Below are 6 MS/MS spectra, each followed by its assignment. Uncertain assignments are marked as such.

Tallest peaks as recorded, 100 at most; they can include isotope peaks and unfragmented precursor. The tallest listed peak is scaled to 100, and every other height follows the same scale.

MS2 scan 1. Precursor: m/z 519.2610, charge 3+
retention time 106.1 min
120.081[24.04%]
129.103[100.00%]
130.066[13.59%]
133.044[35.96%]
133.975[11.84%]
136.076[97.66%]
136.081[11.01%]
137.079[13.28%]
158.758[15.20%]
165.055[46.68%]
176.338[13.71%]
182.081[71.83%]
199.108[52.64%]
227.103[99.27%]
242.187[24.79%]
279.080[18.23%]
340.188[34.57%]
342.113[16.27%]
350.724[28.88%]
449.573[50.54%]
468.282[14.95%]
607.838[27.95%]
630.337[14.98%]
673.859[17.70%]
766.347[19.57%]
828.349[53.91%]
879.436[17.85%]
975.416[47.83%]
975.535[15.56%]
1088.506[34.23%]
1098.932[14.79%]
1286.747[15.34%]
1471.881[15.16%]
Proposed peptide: no confident match

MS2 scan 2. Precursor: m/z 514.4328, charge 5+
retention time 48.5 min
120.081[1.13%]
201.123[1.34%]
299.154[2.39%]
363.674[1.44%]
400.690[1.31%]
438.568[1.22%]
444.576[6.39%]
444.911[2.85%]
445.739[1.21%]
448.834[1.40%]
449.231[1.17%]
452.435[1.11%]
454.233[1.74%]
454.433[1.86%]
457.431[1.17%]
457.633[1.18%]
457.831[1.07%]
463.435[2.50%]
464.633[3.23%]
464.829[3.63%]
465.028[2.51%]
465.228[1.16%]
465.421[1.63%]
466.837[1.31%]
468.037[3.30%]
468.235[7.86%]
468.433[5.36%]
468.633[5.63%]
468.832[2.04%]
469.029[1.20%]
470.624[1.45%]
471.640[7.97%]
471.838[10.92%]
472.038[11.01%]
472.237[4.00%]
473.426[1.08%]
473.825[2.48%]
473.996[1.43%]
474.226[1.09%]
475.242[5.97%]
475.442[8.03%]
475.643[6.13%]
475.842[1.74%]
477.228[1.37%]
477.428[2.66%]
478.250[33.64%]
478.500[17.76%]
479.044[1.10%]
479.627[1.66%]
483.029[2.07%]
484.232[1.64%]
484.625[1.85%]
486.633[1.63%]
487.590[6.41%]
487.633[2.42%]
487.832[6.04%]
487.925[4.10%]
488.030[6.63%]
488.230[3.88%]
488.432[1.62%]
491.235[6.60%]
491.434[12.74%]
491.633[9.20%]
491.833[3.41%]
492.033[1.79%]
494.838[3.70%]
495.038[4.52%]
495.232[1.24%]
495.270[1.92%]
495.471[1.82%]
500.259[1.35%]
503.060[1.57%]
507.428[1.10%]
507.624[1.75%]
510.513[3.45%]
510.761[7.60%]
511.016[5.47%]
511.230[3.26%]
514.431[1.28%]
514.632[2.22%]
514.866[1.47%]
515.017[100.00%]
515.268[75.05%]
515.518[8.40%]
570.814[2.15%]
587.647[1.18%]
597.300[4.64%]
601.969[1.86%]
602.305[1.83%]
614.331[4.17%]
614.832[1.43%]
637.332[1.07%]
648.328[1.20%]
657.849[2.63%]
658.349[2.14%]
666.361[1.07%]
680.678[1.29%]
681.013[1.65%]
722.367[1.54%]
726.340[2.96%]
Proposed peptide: no peptide assigned

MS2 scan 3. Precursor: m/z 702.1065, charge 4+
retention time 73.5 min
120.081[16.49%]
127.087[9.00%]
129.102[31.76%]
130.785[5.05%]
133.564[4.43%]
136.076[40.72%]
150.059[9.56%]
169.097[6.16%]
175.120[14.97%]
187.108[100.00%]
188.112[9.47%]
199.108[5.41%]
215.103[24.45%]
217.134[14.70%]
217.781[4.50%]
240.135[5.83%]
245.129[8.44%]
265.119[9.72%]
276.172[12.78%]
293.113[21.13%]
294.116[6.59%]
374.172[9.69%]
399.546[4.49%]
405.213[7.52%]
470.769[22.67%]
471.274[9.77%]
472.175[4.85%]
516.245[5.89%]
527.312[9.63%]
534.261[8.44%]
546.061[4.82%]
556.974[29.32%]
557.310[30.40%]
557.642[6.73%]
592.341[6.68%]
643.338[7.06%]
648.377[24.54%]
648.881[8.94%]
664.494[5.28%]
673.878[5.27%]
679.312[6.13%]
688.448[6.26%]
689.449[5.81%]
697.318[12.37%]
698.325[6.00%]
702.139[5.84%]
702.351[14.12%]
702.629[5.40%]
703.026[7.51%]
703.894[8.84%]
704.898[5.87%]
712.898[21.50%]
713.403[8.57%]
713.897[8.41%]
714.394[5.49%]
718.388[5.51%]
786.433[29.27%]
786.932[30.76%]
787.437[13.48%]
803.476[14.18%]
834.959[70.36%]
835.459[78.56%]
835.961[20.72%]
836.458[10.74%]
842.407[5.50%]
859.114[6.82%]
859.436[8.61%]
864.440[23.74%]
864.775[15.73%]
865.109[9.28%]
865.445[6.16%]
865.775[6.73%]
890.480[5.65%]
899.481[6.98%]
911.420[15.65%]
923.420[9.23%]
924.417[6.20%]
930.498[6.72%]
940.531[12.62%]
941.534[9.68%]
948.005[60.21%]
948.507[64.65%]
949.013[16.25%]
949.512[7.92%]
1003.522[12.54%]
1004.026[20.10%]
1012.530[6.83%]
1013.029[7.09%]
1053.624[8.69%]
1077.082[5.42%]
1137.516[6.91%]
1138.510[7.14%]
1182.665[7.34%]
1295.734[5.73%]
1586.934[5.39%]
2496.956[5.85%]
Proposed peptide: no confident match

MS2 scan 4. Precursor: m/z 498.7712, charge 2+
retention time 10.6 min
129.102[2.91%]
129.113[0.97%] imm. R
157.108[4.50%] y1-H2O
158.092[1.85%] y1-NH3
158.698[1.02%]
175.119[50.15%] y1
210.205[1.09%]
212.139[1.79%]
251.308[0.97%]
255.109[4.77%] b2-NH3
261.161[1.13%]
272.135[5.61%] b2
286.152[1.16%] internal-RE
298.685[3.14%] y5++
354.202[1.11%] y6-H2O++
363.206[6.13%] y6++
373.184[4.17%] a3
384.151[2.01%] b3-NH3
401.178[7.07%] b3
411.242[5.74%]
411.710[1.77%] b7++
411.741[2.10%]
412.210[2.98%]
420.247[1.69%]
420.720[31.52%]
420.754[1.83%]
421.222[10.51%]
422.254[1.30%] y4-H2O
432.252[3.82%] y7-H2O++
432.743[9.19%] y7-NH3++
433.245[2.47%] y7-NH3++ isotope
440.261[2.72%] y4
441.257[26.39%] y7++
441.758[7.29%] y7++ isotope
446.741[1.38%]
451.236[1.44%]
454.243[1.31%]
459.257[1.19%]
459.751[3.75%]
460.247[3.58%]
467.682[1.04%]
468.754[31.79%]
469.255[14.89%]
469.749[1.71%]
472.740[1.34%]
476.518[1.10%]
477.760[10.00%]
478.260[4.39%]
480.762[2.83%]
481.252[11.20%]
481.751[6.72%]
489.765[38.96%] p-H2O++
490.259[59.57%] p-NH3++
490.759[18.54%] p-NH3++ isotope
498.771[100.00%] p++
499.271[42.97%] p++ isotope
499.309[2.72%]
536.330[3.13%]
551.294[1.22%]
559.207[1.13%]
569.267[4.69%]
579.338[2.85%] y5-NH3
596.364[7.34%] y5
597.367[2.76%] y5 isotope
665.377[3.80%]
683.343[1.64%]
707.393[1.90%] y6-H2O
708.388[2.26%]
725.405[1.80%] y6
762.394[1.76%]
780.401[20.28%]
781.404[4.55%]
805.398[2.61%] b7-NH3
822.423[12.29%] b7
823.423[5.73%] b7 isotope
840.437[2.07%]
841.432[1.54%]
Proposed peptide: DRERPPAR [95%]
Precursor mass error: +1.8 ppm; Backbone bonds with an ion: 5 of 7; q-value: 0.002; Protein match: Eukaryotic translation initiation factor 4B (LOC113503740, A0A7E5WMP7); Species: Trichoplusia ni

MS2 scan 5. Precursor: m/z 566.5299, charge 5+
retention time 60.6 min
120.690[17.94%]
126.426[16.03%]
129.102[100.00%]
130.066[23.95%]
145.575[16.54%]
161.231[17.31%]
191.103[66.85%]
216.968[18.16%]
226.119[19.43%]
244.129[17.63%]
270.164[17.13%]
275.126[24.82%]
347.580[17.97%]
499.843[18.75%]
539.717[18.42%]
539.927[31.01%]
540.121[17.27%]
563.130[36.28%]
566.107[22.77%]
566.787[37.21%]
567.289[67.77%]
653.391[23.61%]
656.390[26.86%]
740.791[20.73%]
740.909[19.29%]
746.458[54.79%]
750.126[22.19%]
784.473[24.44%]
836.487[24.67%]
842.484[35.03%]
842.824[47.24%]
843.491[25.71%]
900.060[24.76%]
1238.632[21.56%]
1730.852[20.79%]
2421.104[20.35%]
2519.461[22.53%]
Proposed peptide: no reliable match

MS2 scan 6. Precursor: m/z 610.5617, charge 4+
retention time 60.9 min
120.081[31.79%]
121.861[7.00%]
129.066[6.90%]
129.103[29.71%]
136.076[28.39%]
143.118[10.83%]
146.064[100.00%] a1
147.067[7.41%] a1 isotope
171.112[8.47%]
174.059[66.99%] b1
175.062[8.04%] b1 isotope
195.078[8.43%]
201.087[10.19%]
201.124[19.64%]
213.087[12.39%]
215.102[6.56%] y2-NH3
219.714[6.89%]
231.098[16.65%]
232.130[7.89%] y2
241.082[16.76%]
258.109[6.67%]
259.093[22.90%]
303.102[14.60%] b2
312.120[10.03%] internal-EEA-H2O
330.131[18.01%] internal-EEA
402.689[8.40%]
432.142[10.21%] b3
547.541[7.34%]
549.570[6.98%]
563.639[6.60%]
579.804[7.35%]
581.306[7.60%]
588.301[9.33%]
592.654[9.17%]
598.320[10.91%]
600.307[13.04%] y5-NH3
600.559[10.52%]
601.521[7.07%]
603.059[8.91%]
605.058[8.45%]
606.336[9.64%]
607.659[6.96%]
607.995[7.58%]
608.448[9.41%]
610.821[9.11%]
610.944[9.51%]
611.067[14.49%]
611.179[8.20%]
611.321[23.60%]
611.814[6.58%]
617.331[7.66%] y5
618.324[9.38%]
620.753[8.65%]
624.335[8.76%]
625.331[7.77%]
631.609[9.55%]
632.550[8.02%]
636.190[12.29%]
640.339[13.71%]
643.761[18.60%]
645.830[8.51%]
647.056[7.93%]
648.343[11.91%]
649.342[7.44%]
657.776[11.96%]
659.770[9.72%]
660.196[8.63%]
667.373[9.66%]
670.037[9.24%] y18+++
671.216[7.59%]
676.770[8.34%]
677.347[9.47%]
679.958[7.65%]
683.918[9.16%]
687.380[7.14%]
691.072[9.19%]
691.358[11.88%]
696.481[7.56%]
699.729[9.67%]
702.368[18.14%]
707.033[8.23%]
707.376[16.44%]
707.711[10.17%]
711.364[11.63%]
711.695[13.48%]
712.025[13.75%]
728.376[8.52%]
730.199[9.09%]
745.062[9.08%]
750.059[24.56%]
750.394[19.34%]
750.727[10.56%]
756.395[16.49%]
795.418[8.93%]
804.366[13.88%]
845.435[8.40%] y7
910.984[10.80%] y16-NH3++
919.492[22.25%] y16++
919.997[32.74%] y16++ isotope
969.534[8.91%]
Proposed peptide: [+42.0106]-MEEAVSVKHEGKNIDIKQENV [90%]
Precursor mass error: +2.7 ppm; Backbone bonds with an ion: 7 of 20; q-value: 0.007; Protein match: DNA-binding protein RFXANK-like (LOC113492422, A0A7E5VBM7); Species: Trichoplusia ni

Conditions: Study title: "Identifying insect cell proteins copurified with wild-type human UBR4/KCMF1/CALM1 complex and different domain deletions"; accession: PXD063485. Organism: Trichoplusia ni. Sample conditions: strain: High Five cells; material: purified recombinant human UBR4/KCMF1/CALM1 complex with copurified insect proteins; extract: HisTrap affinity and size-exclusion purification. For digestion, Asp-N was used. Acquisition details: instrument Orbitrap Exploris 480, fragmentation HCD.